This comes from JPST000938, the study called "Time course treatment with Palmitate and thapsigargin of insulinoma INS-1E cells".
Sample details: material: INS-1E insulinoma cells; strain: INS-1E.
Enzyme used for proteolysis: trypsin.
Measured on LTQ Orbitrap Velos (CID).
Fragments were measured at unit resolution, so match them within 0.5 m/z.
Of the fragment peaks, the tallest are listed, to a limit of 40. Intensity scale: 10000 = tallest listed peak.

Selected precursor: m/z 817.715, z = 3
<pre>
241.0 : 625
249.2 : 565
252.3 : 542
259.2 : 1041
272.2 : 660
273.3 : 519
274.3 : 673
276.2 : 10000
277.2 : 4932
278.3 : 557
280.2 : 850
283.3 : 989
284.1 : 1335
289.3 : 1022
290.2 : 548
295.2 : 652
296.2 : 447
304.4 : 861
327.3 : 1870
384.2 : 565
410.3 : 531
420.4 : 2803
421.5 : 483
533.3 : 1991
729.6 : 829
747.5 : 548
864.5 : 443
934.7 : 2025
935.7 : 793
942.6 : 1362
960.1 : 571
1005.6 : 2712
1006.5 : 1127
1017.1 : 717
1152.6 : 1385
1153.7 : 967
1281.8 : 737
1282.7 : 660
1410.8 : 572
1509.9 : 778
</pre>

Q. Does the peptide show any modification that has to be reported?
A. Yes, an iTRAQ 8-plex tag on the N-terminus, oxidation on M12 and oxidation on M13.

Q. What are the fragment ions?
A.
| m/z | ion |
|---|---|
| 276.2 | y_2 |
| 420.4 | y_4 |
| 533.3 | y_5 |
| 942.6 | y_8 |
| 934.7 | b_6 |
| 1005.6 | b_7 |
| 1152.6 | b_8 |
| 1281.8 | b_9 |
| 1410.8 | b_10 |
| 1509.9 | b_11 |
| 960.1 | b_14++ |
| 259.2 | y_2-NH3 |
| 421.5 | y_4 iso1 |
| 935.7 | b_6 iso1 |
| 1006.5 | b_7 iso1 |
| 1153.7 | b_8 iso1 |
| 1282.7 | b_9 iso1 |

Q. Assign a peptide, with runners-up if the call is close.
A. (itraq8)-QAEETAAFEEVM(ox)M(ox)DIGSTR
ID confidence: 99%
Close rivals: none found

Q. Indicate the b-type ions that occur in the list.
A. b6, b7, b8, b9, b10, b11 and b14.

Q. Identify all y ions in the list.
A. y2, y4, y5 and y8.

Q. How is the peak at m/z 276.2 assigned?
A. m/z 276.2, ion y_2, the last 2 residues (TR), charge 1+.

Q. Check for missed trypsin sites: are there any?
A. Missed sites: 0.